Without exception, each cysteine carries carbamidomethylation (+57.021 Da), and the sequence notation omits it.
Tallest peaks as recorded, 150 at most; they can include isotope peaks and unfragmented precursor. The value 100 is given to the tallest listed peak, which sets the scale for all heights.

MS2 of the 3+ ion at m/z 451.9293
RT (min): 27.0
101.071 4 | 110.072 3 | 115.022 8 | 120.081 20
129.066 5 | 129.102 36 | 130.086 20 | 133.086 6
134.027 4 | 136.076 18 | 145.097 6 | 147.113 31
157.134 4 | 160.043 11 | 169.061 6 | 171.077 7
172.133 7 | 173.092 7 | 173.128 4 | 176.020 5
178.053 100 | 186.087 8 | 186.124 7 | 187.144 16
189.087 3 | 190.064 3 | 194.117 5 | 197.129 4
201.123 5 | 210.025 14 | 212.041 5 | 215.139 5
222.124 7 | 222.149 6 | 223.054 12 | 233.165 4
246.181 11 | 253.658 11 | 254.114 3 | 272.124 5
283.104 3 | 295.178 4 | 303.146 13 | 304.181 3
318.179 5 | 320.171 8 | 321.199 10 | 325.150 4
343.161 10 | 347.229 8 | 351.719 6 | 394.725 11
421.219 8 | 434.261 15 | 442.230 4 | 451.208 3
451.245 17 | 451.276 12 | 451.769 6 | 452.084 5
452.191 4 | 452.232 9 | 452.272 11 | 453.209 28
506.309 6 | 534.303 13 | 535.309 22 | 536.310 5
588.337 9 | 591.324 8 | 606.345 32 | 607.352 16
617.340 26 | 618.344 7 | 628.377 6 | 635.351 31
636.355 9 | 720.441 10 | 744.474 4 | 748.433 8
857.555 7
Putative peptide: YRTLTIATSTVK, high, 99%
PTMs: none
Precursor error: -0.2 ppm
Share of listed intensity explained: 42%
Bond coverage: 10 of 11
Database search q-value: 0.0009
Annotated peaks:
ion	m/z
y1-H2O	129.102
y6	606.345
b5	635.351
y1	147.113
b5-H2O	617.340
y5	535.309
y1-NH3	130.086
immonium Y	136.076
a5	607.352
y4	434.261
b2-NH3	303.146
b4	534.303
y2	246.181
a6	720.441
y6-H2O	588.337
b5 isotope	636.355
y3	347.229
b2	320.171
b6	748.433
b3	421.219
b5-H2O isotope	618.344
a4	506.309
b5++	318.179
y5 isotope	536.310

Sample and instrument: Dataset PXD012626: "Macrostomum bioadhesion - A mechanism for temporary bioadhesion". The biological source of the sample is Macrostomum lignano. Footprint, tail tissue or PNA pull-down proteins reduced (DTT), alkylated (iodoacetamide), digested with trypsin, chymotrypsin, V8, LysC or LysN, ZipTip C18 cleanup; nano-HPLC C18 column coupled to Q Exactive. Sample details: strain: DV1; material: adhesive footprints. Protease for the digest: trypsin. These are HCD spectra acquired on Q Exactive.